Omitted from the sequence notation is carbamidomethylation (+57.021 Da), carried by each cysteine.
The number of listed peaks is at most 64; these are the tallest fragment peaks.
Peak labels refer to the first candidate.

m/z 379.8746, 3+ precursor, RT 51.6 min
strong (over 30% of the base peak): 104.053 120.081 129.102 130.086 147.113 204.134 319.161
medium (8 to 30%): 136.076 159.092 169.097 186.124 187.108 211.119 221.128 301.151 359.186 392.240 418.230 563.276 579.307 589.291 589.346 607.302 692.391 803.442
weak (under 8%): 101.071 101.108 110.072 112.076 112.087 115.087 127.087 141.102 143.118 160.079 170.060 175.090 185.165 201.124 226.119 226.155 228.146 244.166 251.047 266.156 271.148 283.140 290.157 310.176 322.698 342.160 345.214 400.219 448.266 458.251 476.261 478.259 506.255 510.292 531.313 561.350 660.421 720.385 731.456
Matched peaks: 147.113 -> y(1) +K, 204.134 -> y(2) +G, 319.161 -> y(3) +D, 418.230 -> y(4) +V, 531.313 -> y(5) +I, 359.186 -> b(3) +MAR, 506.255 -> b(4) +F, 607.302 -> b(5) +T, 720.385 -> b(6) +I, 129.102 -> y(1)-H2O, 130.086 -> y(1)-NH3, 186.124 -> y(2)-H2O, 187.108 -> y(2)-NH3, 301.151 -> y(3)-H2O, 400.219 -> y(4)-H2O, 342.160 -> b(3)-NH3, 589.291 -> b(5)-H2O, 175.090 -> a(2), 478.259 -> a(4), 579.307 -> a(5), 692.391 -> a(6), 228.146 -> int(AR), 476.261 -> int(ARFT), 101.108 -> K immonium, 104.053 -> M immonium, 112.087 -> R-NH3 immonium, 120.081 -> F immonium
ID: MARFTIVDGK 0.99
Mods: none
Backbone bonds with an ion: 7 of 9
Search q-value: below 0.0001
From protein: Mitochondrial inner membrane m-AAA protease component paraplegin (Spg7, Q3ULF4)
Organism: Mus musculus
Observed mass: 1136.602 Da

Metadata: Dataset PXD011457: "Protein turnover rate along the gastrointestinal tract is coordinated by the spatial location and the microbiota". The sample was sourced from Mus musculus. Sample details: fraction: SAX fraction pH 11. Enzyme used for proteolysis: trypsin. Tandem mass spectra were obtained by HCD.